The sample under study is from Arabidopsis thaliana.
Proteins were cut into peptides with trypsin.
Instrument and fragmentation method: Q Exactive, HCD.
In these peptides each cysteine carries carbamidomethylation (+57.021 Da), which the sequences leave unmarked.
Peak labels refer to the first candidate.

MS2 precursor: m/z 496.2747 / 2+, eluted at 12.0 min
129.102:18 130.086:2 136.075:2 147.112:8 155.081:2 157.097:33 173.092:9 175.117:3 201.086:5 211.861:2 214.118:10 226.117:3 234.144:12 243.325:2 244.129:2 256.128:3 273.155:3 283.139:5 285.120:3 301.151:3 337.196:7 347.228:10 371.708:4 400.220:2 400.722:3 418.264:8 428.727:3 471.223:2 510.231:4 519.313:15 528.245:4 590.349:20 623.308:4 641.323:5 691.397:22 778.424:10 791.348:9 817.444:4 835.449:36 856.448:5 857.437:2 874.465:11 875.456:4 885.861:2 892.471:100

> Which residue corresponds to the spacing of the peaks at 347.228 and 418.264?
Taking the difference yields 71.036, in agreement with alanine (A), residue mass 71.037.

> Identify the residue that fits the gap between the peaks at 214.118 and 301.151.
The peaks are 87.033 apart, matching serine (S) with residue mass 87.032.

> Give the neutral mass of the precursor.
Using (m/z − 1.00728) × 2, the mass is 990.535 Da.

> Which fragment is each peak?
- y1, 147.112
- y2, 234.144
- y3, 347.228
- y4, 418.264
- y5, 519.313
- y6, 590.349
- y7, 691.397
- y8, 778.424
- y9, 835.449
- y10, 892.471
- b2, 157.097
- b3, 214.118
- b4, 301.151
- y1-NH3, 130.086
- y7-H2O++, 337.196
- y9-H2O, 817.444
- y10-H2O, 874.465
- b4-H2O, 283.139
- a2, 129.102
- a4, 273.155
- int(TA-H2O), 155.081
- int(TA), 173.092
- int(ATA-H2O), 226.117
- int(ATA), 244.129

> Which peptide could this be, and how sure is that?
* VGGSTATALSK 99%

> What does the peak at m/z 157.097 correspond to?
Peak m/z 157.097 -> b2: the first 2 residues (VG), charge 1+.

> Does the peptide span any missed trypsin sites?
Missed sites: 0.

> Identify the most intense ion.
That's y10 at m/z 892.471, in other words the last 10 residues (GGSTATALSK), charge 1+.

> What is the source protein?
At1g50450/F11F12_20 (At1g50450, Q94BZ0), residues 50 to 60 (other genes whose proteins hold it: 2).